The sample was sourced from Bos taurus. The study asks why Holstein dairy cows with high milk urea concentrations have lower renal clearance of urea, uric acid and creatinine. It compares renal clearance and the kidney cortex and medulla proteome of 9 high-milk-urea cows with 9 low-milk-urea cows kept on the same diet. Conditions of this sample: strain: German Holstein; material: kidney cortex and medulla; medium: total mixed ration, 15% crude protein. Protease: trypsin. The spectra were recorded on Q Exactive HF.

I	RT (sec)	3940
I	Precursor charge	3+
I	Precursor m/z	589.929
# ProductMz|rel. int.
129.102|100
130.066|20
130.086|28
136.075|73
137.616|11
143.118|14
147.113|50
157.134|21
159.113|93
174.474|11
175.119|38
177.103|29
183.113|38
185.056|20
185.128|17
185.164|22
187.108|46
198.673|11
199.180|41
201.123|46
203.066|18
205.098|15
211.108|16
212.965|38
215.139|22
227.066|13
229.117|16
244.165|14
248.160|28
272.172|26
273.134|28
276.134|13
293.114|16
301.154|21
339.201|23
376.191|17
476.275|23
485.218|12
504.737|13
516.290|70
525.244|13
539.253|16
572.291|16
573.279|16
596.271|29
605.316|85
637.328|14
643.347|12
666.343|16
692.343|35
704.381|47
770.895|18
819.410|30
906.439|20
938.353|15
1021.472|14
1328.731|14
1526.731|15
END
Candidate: SVNWMEDSDVEDLTK
Certainty: firm
Calculated monoisotopic mass: 1766.7669 Da
Matched intensity: 37%
From protein: Legumain (LGMN, Q95M12)
Residues: 234-248
Measured neutral mass: 1766.765 Da
Specificity: one end was not made by the enzyme
Order taken from the database: S1-V2, W4-E6, D12-L13
Identified fragments:
- 147.113: y1
- 248.160: y2
- 476.275: y4
- 605.316: y5
- 704.381: y6
- 819.410: y7
- 906.439: y8
- 1021.472: y9
- 187.108: b2
- 301.154: b3
- 129.102: y1-H2O
- 130.086: y1-NH3
- 159.113: a2